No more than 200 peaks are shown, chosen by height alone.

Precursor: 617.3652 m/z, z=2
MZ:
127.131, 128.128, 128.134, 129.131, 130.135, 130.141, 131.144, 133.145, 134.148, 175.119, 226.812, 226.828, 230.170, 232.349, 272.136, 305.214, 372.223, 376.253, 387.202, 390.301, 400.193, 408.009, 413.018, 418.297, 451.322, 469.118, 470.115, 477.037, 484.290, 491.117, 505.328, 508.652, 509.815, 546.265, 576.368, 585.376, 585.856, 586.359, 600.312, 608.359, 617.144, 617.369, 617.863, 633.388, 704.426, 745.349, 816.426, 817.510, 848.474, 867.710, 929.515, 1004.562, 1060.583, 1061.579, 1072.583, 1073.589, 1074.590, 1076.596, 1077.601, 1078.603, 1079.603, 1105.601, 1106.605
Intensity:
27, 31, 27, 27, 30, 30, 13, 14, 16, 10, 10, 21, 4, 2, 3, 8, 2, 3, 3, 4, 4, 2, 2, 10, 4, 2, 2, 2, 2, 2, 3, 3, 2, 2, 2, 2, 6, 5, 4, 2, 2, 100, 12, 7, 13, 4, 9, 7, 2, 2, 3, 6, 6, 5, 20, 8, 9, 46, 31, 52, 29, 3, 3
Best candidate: [TMTpro]-LSAGALNQR
Certainty: very high, 99%
Modified residues: a TMTpro tag on the N-terminus
Calculated mass: 1232.7162 Da
Bonds covered: 7 of 8
Protein's organism: Bdellovibrio bacteriovorus
Measured neutral mass: 1232.716 Da
Residues the ladder does not order: N7-Q8
Explained peaks: 127.131 (tag reporter); 128.128 (tag reporter); 128.134 (tag reporter); 129.131 (tag reporter); 130.135 (tag reporter); 130.141 (tag reporter); 131.144 (tag reporter); 133.145 (tag reporter); 134.148 (tag reporter); 175.119 (y1); 305.214 (tag ion); 390.301 (a1); 400.193 (y3-NH3); 418.297 (b1); 505.328 (b2); 576.368 (b3); 608.359 (prec-H2O 2+); 617.369 (prec 2+); 633.388 (b4); 704.426 (b5); 816.426 (y8); 817.510 (b6)

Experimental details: The biological material was derived from Bdellovibrio bacteriovorus HD100. Conditions of this sample: strain: HD100 and K-12 MG1655; material: cell pellet; genotype: wild type; medium: Ca/HEPES buffer. Cleavage enzyme: trypsin. Acquired on Orbitrap Fusion Lumos.